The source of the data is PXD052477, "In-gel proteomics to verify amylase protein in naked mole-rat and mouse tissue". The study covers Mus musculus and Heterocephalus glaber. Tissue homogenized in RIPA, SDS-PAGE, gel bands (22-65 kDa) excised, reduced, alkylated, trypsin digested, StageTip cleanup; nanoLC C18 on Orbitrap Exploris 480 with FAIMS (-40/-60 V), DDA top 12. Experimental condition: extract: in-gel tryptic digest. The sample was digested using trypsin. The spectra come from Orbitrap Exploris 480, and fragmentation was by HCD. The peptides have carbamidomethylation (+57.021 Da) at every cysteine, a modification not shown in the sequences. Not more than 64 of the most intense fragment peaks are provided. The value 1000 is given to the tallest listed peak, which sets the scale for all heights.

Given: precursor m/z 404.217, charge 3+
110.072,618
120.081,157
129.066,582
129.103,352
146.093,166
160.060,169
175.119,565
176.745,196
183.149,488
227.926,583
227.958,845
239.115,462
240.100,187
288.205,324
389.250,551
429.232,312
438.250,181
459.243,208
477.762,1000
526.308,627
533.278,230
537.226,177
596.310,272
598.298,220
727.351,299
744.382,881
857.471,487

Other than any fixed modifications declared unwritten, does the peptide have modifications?
Yes; dioxidation on W5.

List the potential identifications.
QQPIW(diox)HTLR, probability 0.90

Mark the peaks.
| m/z | ion |
|---|---|
| 110.07 | Imm-H |
| 175.12 | y1 |
| 239.12 | b2-H2O |
| 240.10 | b2-NH3 |
| 288.21 | y2 |
| 389.25 | y3 |
| 429.23 | y6++ |
| 477.76 | y7++ |
| 526.31 | y4 |
| 533.28 | y8-NH3++ |
| 727.35 | y5-NH3 |
| 744.38 | y5 |
| 857.47 | y6 |

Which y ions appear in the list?
y1, y2, y3, y4, y5, y6 and y7.

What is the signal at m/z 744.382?
The signal at m/z 744.382 is annotated y5: the last 5 residues (WHTLR), charge 1+.

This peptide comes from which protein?
Uncharacterized protein KIAA0513 (Kiaa0513, Q8R0A7, Mus musculus), residues 293 to 301 (not unique: other genes encoding it, 2).